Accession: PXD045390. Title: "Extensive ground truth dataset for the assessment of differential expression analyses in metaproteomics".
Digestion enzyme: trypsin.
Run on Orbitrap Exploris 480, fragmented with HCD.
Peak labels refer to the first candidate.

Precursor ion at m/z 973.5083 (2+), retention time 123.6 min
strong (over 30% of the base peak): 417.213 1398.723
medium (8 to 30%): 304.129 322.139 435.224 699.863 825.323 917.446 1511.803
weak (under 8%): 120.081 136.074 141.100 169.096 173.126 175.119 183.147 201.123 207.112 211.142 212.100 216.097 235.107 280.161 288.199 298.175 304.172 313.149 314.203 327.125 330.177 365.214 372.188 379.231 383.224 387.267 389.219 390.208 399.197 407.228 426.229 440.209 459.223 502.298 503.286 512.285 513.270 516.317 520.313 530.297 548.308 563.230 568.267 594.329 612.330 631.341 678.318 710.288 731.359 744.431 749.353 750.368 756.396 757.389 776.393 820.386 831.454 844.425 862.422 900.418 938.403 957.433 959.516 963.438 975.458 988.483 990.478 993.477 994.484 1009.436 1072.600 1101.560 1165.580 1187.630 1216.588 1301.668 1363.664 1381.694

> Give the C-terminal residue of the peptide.
R = arginine.

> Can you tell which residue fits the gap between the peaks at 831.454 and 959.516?
The gap equals 128.062 and corresponds to glutamine (Q), which has a residue mass of 128.059.

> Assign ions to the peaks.
y1+ = 175.12, y2+ = 288.20, y3+ = 387.27, y4+ = 516.32, y5+ = 631.34, y6+ = 744.43, y7+ = 831.45, y8+ = 959.52, y9+ = 1072.60, y10+ = 1187.63, y11+ = 1301.67, y12+ = 1398.72, y12++ = 699.86, y13+ = 1511.80, y13++ = 756.40, b2+ = 235.11, b3+ = 322.14, b4+ = 435.22, b5+ = 548.31, y12-NH3+ = 1381.69, b3-H2O+ = 304.13, b4-H2O+ = 417.21, b5-H2O+ = 530.30, a2+ = 207.11, a4+ = 407.23, a5+ = 520.31, internal-SI = 201.12, internal-IP = 211.14, internal-QS = 216.10, imm F = 120.08

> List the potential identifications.
SFSIIPNDLQSIDEVLR
Chance of being right: 90%
Other possibilities: nothing close